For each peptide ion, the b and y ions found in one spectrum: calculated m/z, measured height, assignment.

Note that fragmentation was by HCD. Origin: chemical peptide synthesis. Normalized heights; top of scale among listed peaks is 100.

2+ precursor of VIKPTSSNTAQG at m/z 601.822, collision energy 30
* 204.098 -> 100 [y_2+]
* 213.160 -> 34 [b_2+]
* 275.135 -> 14 [y_3+]
* 341.255 -> 6 [b_3+]
* 357.213 -> 4 [b_7++]
* 414.235 -> 18 [b_8++]
* 464.759 -> 31 [b_9++]
* 500.277 -> 17 [b_10++]
* 539.355 -> 5 [b_5+]
* 564.306 -> 7 [b_11++]
* 626.387 -> 5 [b_6+]
* 713.419 -> 5 [b_7+]
* 827.462 -> 14 [b_8+]
* 862.390 -> 28 [y_9+]
* 928.510 -> 25 [b_9+]
* 990.485 -> 27 [y_10+]
* 999.547 -> 46 [b_10+]

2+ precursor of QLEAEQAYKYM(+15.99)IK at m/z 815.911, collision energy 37
* 147.113 -> 100 [y_1+]
* 242.150 -> 78 [b_2+]
* 260.197 -> 55 [y_2+]
* 371.193 -> 75 [b_3+]
* 407.232 -> 64 [y_3+]
* 442.230 -> 16 [b_4+]
* 570.296 -> 96 [y_4+]
* 571.272 -> 22 [b_5+]
* 698.391 -> 42 [y_5+]
* 861.454 -> 18 [y_6+]
* 932.491 -> 53 [y_7+]
* 1060.550 -> 20 [y_8+]
* 1189.592 -> 20 [y_9+]
* 1260.629 -> 15 [y_10+]
* 1389.672 -> 25 [y_11+]

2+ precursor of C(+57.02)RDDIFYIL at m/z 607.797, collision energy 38
* 132.102 -> 12 [y_1+]
* 245.186 -> 17 [y_2+]
* 274.100 -> 2 [b_4++]
* 317.139 -> 2 [b_2+]
* 432.166 -> 2 [b_3+]
* 547.193 -> 52 [b_4+]
* 660.277 -> 54 [b_5+]
* 807.345 -> 100 [b_6+]
* 970.409 -> 55 [b_7+]

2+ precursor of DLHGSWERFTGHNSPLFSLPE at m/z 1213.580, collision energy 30
* 148.060 -> 3 [y_1+]
* 245.113 -> 36 [y_2+]
* 366.177 -> 18 [b_3+]
* 423.199 -> 8 [b_4+]
* 510.231 -> 5 [b_5+]
* 592.298 -> 3 [y_5+]
* 712.329 -> 5 [b_12++]
* 769.350 -> 20 [b_13++]
* 802.435 -> 11 [y_7+]
* 812.866 -> 53 [b_14++]
* 825.353 -> 4 [b_7+]
* 861.393 -> 12 [b_15++]
* 889.467 -> 3 [y_8+]
* 917.935 -> 58 [b_16++]
* 981.454 -> 5 [b_8+]
* 991.469 -> 84 [b_17++]
* 1030.995 -> 5 [y_18++]
* 1034.985 -> 73 [b_18++]
* 1091.527 -> 100 [b_19++]
* 1099.524 -> 12 [y_19++]
* 1128.522 -> 4 [b_9+]
* 1140.053 -> 12 [b_20++]
* 1140.568 -> 9 [y_10+]
* 1156.066 -> 9 [y_20++]
* 1197.590 -> 4 [y_11+]
* 1229.570 -> 9 [b_10+]
* 1286.591 -> 4 [b_11+]
* 1423.650 -> 4 [b_12+]

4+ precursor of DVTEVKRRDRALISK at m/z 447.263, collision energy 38
* 147.113 -> 42 [y_1+]
* 215.103 -> 25 [b_2+]
* 234.145 -> 33 [y_2+]
* 447.953 -> 12 [y_11+++]
* 480.607 -> 4 [b_12+++]
* 490.967 -> 12 [y_12+++]
* 518.302 -> 8 [b_13+++]
* 524.650 -> 100 [y_13+++]
* 547.313 -> 4 [b_14+++]
* 557.672 -> 4 [y_14+++]

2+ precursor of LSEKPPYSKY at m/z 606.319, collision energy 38
* 182.081 -> 8 [y_1+]
* 201.123 -> 9 [b_2+]
* 310.176 -> 12 [y_2+]
* 377.692 -> 3 [y_6++]
* 397.208 -> 10 [y_3+]
* 549.777 -> 2 [y_9++]
* 560.271 -> 4 [y_4+]
* 657.324 -> 20 [y_5+]
* 754.377 -> 100 [y_6+]
* 815.430 -> 3 [b_7+]
* 882.472 -> 8 [y_7+]
* 902.462 -> 3 [b_8+]
* 1011.515 -> 3 [y_8+]
* 1098.547 -> 7 [y_9+]

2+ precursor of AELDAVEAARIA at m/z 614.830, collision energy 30
* 201.087 -> 75 [b_2+]
* 203.139 -> 2 [y_2+]
* 314.171 -> 12 [b_3+]
* 359.240 -> 11 [y_3+]
* 429.198 -> 17 [b_4+]
* 430.277 -> 16 [y_4+]
* 500.235 -> 12 [b_5+]
* 501.314 -> 36 [y_5+]
* 513.764 -> 3 [b_10++]
* 599.304 -> 8 [b_6+]
* 630.357 -> 100 [y_6+]
* 729.425 -> 60 [y_7+]
* 800.462 -> 49 [y_8+]
* 915.489 -> 66 [y_9+]
* 1026.521 -> 6 [b_10+]
* 1028.573 -> 31 [y_10+]